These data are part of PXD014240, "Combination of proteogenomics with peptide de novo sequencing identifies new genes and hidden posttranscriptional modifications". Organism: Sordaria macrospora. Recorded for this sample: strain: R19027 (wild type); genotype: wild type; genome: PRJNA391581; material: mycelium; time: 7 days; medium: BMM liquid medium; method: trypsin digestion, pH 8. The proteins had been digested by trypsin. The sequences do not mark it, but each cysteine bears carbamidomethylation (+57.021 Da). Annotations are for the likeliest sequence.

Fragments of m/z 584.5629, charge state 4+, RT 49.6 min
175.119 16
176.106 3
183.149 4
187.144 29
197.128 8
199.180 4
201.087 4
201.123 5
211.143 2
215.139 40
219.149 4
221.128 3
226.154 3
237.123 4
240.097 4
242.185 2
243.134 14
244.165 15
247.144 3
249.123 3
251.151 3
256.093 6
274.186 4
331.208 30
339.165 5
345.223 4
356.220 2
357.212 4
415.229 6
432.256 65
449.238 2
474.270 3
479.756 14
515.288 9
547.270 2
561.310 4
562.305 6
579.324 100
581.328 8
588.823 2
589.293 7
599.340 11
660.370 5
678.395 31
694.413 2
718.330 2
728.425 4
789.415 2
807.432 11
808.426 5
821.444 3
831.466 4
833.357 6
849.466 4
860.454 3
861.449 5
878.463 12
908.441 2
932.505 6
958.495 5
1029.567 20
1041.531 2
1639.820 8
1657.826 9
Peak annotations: 175.119 -> y1 +R, 274.186 -> y2 +V, 331.208 -> y3 +G, 432.256 -> y4 +T, 579.324 -> y5 +F, 678.395 -> y6 +V, 807.432 -> y7 +E, 878.463 -> y8 +A, 1041.531 -> y9 +Y, 243.134 -> b2 +EI, 356.220 -> b3 +I, 599.340 -> b5 +KD, 849.466 -> b7 +LH, 1657.826 -> b14, 415.229 -> y4-NH3, 561.310 -> y5-H2O, 562.305 -> y5-NH3, 660.370 -> y6-H2O, 789.415 -> y7-H2O, 860.454 -> y8-H2O, 861.449 -> y8-NH3, 581.328 -> b5-H2O, 694.413 -> b6-H2O, 831.466 -> b7-H2O, 932.505 -> b8-H2O, 588.823 -> b10-NH3²⁺, 1639.820 -> b14-H2O, 215.139 -> a2, 201.087 -> internal-AE, 219.149 -> internal-VF-CO, 221.128 -> internal-FT-CO, 242.185 -> internal-IK, 247.144 -> internal-VF, 249.123 -> internal-FT, 251.151 -> internal-LH, 357.212 -> internal-IKD
Interpretation: EIIKDLHTDKTYAEVFTGVR (99%)
Modifications: none; Chemical formula: C105H167N27O33; Theoretical neutral mass: 2334.2220 Da; Precursor mass error: +0.2 ppm; Intensity explained: 71%; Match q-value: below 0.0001; Protein: nicotinate phosphoribosyltransferase (SMACR_01330, A0A8S8ZW58); Protein positions: 318-337; Taxon: Sordaria macrospora; Order taken from the database: E1-I2, K4-D5, L6-H7, T8-T11